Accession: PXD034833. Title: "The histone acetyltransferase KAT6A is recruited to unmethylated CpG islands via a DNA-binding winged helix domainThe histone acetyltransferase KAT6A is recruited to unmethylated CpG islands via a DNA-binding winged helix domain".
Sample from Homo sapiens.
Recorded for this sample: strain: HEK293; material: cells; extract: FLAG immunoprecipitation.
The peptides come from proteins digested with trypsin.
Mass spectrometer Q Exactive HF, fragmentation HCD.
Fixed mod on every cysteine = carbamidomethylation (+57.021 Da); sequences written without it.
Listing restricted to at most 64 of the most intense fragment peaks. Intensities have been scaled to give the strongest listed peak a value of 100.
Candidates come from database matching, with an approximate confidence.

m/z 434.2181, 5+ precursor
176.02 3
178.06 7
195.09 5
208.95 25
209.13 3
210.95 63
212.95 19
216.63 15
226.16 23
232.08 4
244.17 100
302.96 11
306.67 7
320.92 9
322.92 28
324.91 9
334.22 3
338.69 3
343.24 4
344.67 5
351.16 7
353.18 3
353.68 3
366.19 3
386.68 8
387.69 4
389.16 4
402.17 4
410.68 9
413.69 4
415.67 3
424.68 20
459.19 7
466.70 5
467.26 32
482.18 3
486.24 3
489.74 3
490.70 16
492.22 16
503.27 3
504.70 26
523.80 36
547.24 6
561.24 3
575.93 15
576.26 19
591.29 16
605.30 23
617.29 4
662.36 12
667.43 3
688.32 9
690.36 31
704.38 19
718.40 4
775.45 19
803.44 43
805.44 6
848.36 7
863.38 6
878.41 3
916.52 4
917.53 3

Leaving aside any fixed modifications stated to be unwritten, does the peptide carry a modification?
No, none to report.

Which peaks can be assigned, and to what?
244.17 y2, 343.24 y3, 467.26 y8^2, 523.80 y9^2, 195.09 b2, 486.24 b4, 617.29 b5, 688.32 b6, 344.67 b6^2, 848.36 b7, 424.68 b7^2, 504.70 b8^2, 561.24 b9^2, 863.38 b14^2, 575.93 b14^3, 226.16 y2-H2O, 415.67 b7-H2O^2, 492.22 int(YRGD), 547.24 int(CCLL), 576.26 b14^3+i

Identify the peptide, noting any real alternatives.
HGKYMACCLLYRGDVVPK
Match confidence: 99%

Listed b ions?
b2, b4, b5, b6, b7, b8, b9 and b14.